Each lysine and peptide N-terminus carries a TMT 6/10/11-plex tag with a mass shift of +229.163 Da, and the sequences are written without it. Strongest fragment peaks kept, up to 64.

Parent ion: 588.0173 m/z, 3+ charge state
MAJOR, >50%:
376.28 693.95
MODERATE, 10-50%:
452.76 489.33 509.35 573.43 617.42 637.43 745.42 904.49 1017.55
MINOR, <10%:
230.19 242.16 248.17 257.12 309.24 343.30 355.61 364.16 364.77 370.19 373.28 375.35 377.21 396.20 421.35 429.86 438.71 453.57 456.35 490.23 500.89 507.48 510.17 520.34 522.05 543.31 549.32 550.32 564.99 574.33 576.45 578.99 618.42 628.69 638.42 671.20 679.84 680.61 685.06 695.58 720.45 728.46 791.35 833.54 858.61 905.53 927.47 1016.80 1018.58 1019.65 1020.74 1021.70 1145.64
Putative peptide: AQM(ox)TNILQQIK
Confidence: high
Formula: C71[13C]8H138N18[15N]2O22S; Monoisotopic mass: 1761.0224 Da; Error: +4.3 ppm; Intensity explained: 81%; Bonds covered: 7 of 10; Protein: RING finger protein 214 (RNF214, Q8ND24); Location: 572-582; Precursor neutral mass: 1761.030 Da; Order not shown by the fragments: A1-T4
Explained peaks: 376.28 (y1) | 489.33 (y2) | 617.42 (y3) | 309.24 (y3(2+)) | 745.42 (y4) | 373.28 (y4(2+)) | 858.61 (y5) | 429.86 (y5(2+)) | 543.31 (y7(2+)) | 791.35 (b5) | 904.49 (b6) | 452.76 (b6(2+)) | 1017.55 (b7) | 509.35 (b7(2+)) | 1145.64 (b8) | 573.43 (b8(2+)) | 637.43 (b9(2+)) | 693.95 (b10(2+)) | 728.46 (y4-17) | 377.21 (y1+i) | 490.23 (y2+i) | 618.42 (y3+i) | 905.53 (b6+i) | 1018.58 (b7+i)

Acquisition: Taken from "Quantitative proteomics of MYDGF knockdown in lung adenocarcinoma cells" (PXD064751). Origin (species): Homo sapiens. Digestion enzyme: trypsin. Acquisition: CID on Orbitrap Fusion Lumos. Fragment tolerance: 0.5 m/z.